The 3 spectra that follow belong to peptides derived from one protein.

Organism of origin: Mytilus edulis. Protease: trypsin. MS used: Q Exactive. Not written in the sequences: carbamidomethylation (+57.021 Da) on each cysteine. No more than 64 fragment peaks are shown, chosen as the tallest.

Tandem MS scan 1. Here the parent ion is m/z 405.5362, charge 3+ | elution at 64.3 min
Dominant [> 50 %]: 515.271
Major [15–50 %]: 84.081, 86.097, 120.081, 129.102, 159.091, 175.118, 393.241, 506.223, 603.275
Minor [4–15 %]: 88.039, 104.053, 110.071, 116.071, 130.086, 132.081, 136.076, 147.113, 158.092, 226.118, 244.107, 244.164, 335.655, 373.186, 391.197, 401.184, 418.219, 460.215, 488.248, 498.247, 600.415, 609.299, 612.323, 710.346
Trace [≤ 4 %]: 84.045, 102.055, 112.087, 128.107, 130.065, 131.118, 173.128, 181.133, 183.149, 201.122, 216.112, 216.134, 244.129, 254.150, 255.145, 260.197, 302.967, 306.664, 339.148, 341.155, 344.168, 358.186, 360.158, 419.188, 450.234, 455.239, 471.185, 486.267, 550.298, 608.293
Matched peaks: 175.12 is y1 | 418.22 is y3 | 515.27 is y4 | 612.32 is y5 | 306.66 is y5^2+ | 244.13 is b2 | 391.20 is b3 | 506.22 is b4 | 603.28 is b5 | 158.09 is y1-17 | 344.17 is y2-17 | 498.25 is y4-17 | 226.12 is b2-18 | 373.19 is b3-18 | 419.19 is b8-17^2+ | 88.04 is a1 | 216.13 is a2 | 216.11 is int GW-28 | 244.11 is int GW | 488.25 is int KFDP | 84.08 is immonium K-17 | 112.09 is immonium R-17 | 120.08 is immonium F | 159.09 is immonium W
Hits:
- DKFDPPPGWR - almost certain

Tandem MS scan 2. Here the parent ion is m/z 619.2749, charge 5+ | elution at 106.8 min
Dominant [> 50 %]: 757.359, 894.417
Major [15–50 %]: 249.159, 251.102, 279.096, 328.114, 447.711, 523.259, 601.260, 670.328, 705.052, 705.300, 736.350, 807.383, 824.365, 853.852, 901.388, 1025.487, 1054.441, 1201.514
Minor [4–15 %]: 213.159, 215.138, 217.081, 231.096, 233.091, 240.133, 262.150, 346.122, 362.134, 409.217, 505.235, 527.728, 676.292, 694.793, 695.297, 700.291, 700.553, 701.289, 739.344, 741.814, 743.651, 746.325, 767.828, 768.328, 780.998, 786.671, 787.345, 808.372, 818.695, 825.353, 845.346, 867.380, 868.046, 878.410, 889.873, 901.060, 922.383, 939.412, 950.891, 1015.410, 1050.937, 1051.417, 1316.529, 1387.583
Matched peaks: 262.15 is y2 | 409.22 is y3 | 523.26 is y4 | 670.33 is y5 | 757.36 is y6 | 894.42 is y7 | 447.71 is y7^2+ | 1054.44 is y8 | 527.73 is y8^2+ | 1201.51 is y9 | 601.26 is y9^2+ | 1316.53 is y10 | 1387.58 is y11 | 767.83 is y12^2+ | 825.35 is y13^2+ | 853.85 is y14^2+ | 922.38 is y15^2+ | 950.89 is y16^2+ | 1015.41 is y17^2+ | 1050.94 is y18^2+ | 743.65 is y19^3+ | 786.67 is y20^3+ | 824.37 is y21^3+ | 867.38 is y22^3+ | 901.06 is y23^3+ | 939.41 is y24^3+ | 739.34 is y6-18 | 845.35 is y14-17^2+ | 249.16 is a2 | 217.08 is int DT | 231.10 is int TE | 251.10 is int YD-28 | 279.10 is int YD | 328.11 is int DTE-18 | 346.12 is int DTE | 768.33 is y12^2+ isotope | 901.39 is y23^3+ isotope
Hits:
- IYDTELEKAEGHGDFADFCHSFNFSR - almost certain

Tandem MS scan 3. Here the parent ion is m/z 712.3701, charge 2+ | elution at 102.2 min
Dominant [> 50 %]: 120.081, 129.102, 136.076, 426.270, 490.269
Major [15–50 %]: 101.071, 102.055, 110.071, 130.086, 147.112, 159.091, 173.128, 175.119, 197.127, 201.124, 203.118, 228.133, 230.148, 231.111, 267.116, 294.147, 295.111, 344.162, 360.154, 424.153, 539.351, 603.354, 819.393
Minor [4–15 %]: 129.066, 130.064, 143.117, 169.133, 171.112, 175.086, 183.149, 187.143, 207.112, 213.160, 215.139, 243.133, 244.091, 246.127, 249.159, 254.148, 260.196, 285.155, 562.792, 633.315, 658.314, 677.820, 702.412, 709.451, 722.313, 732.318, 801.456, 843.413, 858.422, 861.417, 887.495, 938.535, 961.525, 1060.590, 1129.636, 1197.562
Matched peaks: 147.11 is y1 | 294.15 is y2 | 490.27 is y4 | 603.35 is y5 | 702.41 is y6 | 887.50 is y8 | 1129.64 is y10 | 295.11 is b2 | 424.15 is b3 | 722.31 is b6 | 129.10 is y1-18 | 130.09 is y1-17 | 230.15 is y2-64 | 426.27 is y4-64 | 539.35 is y5-64 | 231.11 is b2-64 | 360.15 is b3-64 | 658.31 is b6-64 | 267.12 is a2 | 285.16 is int NAV | 344.16 is int PVM(ox) | 102.06 is immonium E | 120.08 is immonium F
Hits:
- M(ox)FELNAVLPVM(ox)K - almost certain

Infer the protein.
MYOF (MEDL_10205, A0A8S3QE80).